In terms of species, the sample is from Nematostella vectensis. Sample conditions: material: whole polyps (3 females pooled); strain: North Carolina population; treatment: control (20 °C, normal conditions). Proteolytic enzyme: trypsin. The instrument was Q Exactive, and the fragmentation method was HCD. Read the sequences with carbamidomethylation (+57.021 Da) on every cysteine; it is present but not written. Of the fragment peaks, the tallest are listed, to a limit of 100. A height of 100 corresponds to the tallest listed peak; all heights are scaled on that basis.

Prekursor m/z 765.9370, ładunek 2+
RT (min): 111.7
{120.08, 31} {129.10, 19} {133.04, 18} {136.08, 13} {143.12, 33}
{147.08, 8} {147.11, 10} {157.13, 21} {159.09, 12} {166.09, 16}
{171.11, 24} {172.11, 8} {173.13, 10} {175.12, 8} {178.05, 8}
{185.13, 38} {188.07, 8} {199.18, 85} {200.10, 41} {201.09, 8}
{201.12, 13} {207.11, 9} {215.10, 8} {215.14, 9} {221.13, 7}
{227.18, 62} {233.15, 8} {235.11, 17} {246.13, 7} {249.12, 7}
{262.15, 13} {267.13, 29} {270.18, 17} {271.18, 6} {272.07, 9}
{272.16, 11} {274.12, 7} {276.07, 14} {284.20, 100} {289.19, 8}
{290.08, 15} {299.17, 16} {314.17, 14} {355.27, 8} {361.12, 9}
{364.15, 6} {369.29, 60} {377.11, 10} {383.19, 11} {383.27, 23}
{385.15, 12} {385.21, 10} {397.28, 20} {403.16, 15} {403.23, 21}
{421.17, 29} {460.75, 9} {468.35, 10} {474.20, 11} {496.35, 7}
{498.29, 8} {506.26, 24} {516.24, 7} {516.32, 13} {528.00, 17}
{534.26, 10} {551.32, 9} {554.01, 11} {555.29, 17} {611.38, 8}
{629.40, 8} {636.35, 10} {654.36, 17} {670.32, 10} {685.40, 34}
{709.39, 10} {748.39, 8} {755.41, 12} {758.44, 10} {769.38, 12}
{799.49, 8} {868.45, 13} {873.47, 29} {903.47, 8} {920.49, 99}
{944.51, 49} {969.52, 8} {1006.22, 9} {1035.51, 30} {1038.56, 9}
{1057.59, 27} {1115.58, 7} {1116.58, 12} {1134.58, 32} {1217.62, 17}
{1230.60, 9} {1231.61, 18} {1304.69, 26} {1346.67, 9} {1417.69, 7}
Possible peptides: {"LLGIVDPNGTGKVTF": "99%"}
Chemical formula: C70H115N17O21 | Bonds covered: 9 of 14 | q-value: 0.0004 | Termini: one end was not made by the enzyme | Stretches of unproven order: P7-N8, G9-T10, G11-V13
Fragment ions: [(284.20, "b3"), (920.49, "y9"), (199.18, "a2"), (227.18, "b2"), (369.29, "a4"), (1134.58, "y11"), (120.08, "imm F"), (1035.51, "y10"), (267.13, "y2"), (1304.69, "y13"), (383.27, "int(LGIV)"), (397.28, "b4"), (270.18, "int(GIV)"), (555.29, "int(PNGTGK)"), (166.09, "y1"), (1116.58, "y11-H2O"), (385.21, "int(GIVD)"), (709.39, "y7"), (468.35, "a5"), (460.75, "y9(2+)"), (551.32, "y5"), (611.38, "b6"), (249.12, "y2-H2O"), (496.35, "b5")]